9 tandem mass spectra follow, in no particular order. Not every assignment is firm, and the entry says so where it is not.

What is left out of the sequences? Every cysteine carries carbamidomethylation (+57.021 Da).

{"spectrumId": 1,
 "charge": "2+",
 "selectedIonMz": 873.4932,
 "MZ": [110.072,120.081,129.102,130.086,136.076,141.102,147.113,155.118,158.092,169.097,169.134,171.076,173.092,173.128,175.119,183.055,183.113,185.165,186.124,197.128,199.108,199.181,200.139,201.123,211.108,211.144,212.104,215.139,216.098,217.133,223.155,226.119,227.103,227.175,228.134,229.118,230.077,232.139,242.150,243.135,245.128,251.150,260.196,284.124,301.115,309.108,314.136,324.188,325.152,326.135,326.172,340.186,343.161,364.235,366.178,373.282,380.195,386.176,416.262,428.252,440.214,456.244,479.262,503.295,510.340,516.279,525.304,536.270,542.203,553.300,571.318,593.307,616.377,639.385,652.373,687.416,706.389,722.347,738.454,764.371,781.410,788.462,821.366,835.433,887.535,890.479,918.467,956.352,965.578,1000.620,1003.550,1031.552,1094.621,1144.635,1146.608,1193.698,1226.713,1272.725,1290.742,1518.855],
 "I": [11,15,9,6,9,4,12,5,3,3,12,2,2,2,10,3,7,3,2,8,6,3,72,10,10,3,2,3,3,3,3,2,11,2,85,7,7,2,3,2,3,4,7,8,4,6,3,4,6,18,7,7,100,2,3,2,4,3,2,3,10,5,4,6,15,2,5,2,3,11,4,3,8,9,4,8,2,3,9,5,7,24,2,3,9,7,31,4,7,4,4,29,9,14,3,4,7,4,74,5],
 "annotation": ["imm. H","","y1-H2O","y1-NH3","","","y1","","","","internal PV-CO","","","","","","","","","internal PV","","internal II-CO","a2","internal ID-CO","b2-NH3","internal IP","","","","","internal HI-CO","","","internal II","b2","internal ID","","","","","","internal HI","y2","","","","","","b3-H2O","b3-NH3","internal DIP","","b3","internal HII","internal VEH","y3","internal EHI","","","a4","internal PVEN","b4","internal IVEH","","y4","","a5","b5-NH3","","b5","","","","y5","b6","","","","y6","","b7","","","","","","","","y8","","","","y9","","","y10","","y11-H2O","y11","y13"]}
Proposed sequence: NIDIPVENIVEHIIK
Confidence in the match: 0.99
Other possibilities: none close
Chemical formula: C79H132N20O24
Calculated monoisotopic mass: 1744.9723 Da
Bond coverage: 12 of 14
Termini: one end was not made by the enzyme
Order taken from the database: N1-I2, N8-I9

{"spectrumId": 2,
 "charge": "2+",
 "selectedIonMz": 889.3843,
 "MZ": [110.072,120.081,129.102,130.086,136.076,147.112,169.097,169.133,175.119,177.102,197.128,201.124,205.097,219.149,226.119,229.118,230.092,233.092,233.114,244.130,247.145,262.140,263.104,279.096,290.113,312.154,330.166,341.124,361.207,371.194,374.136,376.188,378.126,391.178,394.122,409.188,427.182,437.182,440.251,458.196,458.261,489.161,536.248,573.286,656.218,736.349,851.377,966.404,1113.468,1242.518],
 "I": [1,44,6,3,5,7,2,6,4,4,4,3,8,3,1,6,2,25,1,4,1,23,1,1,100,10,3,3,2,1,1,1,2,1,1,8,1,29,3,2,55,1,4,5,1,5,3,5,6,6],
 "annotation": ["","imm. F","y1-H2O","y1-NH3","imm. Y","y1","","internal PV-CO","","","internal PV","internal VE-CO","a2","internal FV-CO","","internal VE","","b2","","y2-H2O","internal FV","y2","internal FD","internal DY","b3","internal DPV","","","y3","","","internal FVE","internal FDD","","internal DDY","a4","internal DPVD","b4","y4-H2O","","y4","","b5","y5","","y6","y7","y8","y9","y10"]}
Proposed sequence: [Formyl]-GFGFVEFDDYDPVDK
Confidence in the match: 0.90
Other possibilities: none close
Chemical formula: C83H108N16O28
Calculated monoisotopic mass: 1776.7519 Da
Bond coverage: 13 of 14
Order taken from the database: G1-F2

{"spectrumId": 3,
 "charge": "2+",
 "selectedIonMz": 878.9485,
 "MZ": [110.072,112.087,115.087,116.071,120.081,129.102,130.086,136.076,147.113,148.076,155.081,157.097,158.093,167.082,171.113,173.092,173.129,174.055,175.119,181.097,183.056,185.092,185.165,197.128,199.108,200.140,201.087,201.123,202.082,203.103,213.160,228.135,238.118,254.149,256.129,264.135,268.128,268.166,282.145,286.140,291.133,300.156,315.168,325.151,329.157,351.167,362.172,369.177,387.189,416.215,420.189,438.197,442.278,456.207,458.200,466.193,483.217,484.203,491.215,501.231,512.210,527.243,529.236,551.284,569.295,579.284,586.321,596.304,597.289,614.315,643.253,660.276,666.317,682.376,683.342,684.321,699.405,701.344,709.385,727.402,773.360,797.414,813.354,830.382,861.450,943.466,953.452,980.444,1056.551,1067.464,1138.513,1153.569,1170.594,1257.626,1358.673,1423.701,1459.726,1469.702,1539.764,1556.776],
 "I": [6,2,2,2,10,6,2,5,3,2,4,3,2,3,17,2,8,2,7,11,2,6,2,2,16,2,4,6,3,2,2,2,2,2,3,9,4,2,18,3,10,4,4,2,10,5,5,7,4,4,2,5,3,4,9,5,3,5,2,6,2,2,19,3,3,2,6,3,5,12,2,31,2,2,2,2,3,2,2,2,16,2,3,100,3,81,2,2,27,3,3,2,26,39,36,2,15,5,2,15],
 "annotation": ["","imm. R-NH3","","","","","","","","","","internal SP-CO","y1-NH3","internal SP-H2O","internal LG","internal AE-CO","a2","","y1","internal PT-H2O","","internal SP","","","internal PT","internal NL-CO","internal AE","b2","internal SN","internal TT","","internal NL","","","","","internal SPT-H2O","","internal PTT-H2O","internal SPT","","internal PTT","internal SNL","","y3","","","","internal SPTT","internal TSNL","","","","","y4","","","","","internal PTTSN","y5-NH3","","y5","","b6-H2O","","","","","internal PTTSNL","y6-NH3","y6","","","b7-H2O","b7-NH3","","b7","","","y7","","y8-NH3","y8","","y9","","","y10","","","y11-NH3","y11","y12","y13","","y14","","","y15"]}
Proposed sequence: LSPTTSNLLGLMAEN[Ammonia-loss]GR
Confidence in the match: 0.70
Other possibilities: other 0.30

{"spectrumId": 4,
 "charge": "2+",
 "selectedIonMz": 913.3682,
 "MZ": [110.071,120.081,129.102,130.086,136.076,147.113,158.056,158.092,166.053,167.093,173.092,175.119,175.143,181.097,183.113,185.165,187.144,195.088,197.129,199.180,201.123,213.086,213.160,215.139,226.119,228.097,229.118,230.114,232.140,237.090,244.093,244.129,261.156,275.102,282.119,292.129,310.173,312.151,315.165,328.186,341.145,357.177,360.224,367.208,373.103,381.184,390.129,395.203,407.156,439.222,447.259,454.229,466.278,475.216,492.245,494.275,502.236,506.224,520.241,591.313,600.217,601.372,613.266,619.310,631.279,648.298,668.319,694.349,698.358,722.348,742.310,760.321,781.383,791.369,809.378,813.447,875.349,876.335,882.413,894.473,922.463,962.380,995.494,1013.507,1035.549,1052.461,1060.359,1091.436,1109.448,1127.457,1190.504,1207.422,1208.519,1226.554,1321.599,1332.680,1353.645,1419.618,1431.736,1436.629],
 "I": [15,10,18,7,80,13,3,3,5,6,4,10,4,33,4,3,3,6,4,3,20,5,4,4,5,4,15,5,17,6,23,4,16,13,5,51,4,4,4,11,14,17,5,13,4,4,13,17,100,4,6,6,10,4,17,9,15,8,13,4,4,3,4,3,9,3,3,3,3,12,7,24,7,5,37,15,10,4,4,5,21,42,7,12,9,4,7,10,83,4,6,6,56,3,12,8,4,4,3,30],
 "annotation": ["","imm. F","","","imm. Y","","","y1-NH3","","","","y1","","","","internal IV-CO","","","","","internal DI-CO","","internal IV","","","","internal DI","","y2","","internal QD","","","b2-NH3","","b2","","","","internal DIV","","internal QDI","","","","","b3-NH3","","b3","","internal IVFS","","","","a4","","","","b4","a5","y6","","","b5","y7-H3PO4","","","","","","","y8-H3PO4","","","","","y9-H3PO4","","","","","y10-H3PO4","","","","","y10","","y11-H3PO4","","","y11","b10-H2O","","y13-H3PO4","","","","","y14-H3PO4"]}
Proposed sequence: YQDIVFSDEEGSGS[Phospho]GR
Confidence in the match: 0.65
Other possibilities: YQDIVFSDEEGS[Phospho]GSGR 0.30

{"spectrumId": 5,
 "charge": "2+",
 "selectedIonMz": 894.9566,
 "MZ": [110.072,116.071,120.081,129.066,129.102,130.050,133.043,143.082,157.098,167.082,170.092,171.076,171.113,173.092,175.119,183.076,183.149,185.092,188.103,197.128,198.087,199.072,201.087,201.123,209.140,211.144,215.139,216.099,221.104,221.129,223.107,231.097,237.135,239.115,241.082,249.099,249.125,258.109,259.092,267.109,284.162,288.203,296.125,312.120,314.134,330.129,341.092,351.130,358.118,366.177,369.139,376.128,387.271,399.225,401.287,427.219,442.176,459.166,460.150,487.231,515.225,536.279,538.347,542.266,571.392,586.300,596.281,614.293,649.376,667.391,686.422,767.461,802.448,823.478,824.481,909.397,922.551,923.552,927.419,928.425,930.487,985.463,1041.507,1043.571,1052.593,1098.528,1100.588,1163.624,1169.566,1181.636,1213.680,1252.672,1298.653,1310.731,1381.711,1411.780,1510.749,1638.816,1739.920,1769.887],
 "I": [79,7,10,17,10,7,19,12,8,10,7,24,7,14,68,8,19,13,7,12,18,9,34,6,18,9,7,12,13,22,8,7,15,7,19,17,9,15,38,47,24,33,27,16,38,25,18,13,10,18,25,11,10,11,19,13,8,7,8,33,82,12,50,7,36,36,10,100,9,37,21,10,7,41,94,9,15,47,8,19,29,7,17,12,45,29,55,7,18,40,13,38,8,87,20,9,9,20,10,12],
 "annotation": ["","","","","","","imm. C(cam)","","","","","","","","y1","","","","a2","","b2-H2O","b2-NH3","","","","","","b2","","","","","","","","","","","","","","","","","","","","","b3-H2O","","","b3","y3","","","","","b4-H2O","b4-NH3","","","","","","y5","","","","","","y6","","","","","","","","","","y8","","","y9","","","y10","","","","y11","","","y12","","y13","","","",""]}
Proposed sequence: QSCTPLGIEDDAILVR picked at isotope +2
Confidence in the match: 0.98
Other possibilities: none close
Chemical formula: C75H127N21O27S
Calculated monoisotopic mass: 1785.8931 Da
Bond coverage: 11 of 15
Order taken from the database: Q1-S2, E9-D10, A12-I13, L14-V15

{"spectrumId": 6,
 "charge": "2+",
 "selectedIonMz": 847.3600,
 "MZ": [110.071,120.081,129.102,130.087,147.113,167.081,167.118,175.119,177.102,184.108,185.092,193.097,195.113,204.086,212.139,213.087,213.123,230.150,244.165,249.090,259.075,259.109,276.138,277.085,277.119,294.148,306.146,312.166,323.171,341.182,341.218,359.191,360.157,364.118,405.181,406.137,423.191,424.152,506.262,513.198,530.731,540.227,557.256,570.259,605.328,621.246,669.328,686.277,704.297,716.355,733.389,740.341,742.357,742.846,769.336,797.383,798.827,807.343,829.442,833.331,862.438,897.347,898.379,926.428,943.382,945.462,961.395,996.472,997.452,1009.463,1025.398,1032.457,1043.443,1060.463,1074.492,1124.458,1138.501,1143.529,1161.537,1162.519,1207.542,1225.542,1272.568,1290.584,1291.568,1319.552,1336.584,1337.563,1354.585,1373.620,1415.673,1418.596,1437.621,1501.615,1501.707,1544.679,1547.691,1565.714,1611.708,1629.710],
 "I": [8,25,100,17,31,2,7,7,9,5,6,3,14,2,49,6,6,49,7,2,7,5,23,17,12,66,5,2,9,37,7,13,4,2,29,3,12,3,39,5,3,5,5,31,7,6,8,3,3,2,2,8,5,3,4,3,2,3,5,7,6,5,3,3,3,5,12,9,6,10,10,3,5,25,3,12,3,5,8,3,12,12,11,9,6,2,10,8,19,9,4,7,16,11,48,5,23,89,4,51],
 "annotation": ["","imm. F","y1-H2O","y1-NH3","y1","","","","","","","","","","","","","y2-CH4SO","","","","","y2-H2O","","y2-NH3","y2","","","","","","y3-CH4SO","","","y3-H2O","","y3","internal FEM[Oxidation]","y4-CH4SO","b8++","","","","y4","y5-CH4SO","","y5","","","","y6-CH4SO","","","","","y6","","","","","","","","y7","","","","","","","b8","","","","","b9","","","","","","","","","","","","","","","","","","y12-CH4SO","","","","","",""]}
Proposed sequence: KMESEM[Dioxidation]EQVFEM[Oxidation]K
Confidence in the match: 0.80
Other possibilities: KM[Dioxidation]ESEMEQVFEM[Oxidation]K 0.10

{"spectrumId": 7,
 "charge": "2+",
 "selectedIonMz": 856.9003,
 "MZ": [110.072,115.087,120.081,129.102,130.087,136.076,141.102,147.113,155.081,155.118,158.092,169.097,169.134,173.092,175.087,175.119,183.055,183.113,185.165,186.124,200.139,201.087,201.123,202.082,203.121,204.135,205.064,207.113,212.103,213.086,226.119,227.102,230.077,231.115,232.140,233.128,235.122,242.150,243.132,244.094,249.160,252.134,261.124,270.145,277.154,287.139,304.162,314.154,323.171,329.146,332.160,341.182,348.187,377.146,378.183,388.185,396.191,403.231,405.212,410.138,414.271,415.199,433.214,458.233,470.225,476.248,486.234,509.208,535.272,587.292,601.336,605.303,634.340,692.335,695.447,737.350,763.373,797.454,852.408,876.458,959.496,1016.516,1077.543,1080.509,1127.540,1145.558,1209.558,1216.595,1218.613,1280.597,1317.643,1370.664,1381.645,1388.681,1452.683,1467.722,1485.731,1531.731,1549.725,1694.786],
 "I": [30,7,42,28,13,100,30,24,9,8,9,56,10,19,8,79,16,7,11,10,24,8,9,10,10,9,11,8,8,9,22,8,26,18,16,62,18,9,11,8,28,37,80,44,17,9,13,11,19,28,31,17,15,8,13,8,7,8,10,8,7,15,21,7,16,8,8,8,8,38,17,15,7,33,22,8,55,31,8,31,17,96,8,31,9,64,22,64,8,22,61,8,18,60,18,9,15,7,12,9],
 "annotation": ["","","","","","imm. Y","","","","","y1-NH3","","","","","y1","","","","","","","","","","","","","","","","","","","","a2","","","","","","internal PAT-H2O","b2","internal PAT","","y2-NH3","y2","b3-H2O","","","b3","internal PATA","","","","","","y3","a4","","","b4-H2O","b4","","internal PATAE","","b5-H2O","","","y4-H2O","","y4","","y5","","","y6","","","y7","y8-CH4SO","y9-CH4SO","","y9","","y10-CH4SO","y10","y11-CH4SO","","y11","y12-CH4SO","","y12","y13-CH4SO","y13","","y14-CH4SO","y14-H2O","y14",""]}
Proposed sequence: YPATAEGM[Oxidation]IASW[Oxidation]VER
Confidence in the match: 0.90
Other possibilities: none close
Chemical formula: C75H113N19O25S
Calculated monoisotopic mass: 1711.7876 Da
Bond coverage: 13 of 14
Order taken from the database: G7-M8

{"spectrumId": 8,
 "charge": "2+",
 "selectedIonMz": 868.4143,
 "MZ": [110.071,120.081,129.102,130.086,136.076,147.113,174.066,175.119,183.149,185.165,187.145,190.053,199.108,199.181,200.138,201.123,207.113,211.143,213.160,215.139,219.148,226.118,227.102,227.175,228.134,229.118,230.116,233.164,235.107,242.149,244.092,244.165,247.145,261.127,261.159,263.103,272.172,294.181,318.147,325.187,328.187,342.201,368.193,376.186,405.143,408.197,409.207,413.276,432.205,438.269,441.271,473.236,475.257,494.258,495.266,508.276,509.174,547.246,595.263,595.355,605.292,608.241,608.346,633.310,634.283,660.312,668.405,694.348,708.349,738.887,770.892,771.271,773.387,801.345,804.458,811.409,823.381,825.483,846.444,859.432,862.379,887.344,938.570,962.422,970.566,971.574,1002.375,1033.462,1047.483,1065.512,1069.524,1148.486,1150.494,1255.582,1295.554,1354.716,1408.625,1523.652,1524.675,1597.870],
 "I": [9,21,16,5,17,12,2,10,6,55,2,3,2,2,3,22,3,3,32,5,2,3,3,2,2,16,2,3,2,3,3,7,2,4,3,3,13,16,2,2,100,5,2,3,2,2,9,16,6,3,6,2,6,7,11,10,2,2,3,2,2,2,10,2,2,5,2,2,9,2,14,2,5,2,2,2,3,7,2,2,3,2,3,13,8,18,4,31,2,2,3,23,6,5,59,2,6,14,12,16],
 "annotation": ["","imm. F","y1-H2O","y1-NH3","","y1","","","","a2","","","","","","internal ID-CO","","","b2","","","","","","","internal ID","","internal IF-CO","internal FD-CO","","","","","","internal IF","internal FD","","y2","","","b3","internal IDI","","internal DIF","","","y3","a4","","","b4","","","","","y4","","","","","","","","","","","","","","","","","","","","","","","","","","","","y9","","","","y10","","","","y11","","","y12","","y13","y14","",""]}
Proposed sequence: VIDIFDAD[Dehydrated]GNGEVDFK
Confidence in the match: 0.85
Other possibilities: other 0.15
Chemical formula: C78H114N18O27
Calculated monoisotopic mass: 1734.8101 Da
Bond coverage: 10 of 15
Order taken from the database: V1-I2, D8-E12

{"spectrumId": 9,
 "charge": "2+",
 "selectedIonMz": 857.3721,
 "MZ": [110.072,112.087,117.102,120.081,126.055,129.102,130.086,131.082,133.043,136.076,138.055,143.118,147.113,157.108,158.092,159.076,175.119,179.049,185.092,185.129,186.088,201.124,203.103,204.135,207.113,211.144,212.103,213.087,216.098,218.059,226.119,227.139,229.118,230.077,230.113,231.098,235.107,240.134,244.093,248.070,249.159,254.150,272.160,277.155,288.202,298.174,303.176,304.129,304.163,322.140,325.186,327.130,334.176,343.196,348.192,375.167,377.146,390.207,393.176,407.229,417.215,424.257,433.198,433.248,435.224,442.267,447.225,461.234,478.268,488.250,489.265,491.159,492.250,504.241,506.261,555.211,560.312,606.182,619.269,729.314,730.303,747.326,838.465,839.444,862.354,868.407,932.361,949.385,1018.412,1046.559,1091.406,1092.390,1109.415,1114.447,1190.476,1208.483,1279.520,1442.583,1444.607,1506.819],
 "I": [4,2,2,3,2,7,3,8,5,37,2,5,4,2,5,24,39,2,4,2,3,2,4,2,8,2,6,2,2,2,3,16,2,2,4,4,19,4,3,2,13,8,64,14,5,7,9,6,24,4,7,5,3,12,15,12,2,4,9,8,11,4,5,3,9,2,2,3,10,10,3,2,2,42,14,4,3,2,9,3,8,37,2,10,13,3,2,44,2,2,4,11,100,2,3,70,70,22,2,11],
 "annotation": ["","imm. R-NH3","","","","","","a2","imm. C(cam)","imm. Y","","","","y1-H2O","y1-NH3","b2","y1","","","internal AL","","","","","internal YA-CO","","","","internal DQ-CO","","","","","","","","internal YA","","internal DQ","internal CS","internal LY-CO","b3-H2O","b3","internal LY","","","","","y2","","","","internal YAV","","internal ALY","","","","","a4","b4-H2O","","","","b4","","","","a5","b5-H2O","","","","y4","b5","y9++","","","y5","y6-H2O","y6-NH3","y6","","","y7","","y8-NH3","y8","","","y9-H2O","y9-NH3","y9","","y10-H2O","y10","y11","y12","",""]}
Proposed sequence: SALYAVCSDQDAEER
Confidence in the match: 0.99
Other possibilities: none close
Chemical formula: C69H108N20O29S
Calculated monoisotopic mass: 1712.7312 Da
Bond coverage: 12 of 14
Termini: one end was not made by the enzyme
Order taken from the database: S1-A2, A12-E13

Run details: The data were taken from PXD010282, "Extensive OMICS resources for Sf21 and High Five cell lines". Organisms in this study: Spodoptera frugiperda and Trichoplusia ni. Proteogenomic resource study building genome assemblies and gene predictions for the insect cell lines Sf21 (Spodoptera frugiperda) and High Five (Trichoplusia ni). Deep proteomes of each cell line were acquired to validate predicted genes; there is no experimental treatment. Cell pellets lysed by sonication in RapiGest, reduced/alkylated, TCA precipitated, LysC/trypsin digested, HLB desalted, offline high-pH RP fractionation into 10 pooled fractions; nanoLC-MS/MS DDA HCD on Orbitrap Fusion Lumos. Protease: trypsin. Fragments with a clear isotope pattern were recalculated as singly charged ions.